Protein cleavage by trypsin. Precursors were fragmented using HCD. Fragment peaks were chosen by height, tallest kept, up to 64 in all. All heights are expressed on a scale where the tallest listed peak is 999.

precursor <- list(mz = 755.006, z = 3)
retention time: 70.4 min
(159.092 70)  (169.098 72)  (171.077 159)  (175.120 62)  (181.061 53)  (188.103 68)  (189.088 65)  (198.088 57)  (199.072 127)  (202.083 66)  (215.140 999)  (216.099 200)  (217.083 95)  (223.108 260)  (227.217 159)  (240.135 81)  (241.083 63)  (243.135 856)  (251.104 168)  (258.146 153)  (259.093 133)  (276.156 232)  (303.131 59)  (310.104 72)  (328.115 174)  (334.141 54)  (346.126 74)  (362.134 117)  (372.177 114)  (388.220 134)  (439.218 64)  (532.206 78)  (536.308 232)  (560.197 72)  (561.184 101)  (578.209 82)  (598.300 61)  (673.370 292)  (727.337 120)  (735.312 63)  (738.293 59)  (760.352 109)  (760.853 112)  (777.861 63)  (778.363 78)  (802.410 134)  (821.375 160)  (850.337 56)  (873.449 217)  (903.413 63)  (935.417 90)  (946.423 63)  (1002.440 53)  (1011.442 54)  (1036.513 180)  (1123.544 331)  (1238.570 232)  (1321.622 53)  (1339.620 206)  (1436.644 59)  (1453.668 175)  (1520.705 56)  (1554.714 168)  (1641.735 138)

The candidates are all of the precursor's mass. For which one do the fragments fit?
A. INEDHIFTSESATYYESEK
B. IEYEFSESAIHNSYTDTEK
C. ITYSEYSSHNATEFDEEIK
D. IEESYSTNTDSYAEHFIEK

(D)

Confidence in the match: 99%
Peak assignments: 171.077 is int ST-H2O, 188.103 is int TN-CO, 189.088 is int ST, 198.088 is int TN-H2O, 199.072 is int ES-H2O, 215.140 is a(2), 216.099 is int TN, 217.083 is int ES, 223.108 is int SY-CO, 241.083 is int EE-H2O, 243.135 is b(2), 251.104 is int SY, 258.146 is y(2)-H2O, 259.093 is int EE, 276.156 is y(2), 303.131 is int STN, 328.115 is int EES-H2O, 346.126 is int EES, 372.177 is b(3), 536.308 is y(4), 673.370 is y(5), 727.337 is y(12)(2+), 777.861 is y(13)(2+), 778.363 is y(13)(2+) iso1, 802.410 is y(6), 821.375 is y(14)(2+), 873.449 is y(7), 946.423 is y(16)(2+), 1002.440 is y(17)-NH3(2+), 1036.513 is y(8), 1123.544 is y(9), 1238.570 is y(10), 1321.622 is y(11)-H2O, 1339.620 is y(11), 1436.644 is y(12)-NH3, 1453.668 is y(12), 1554.714 is y(13), 1641.735 is y(14)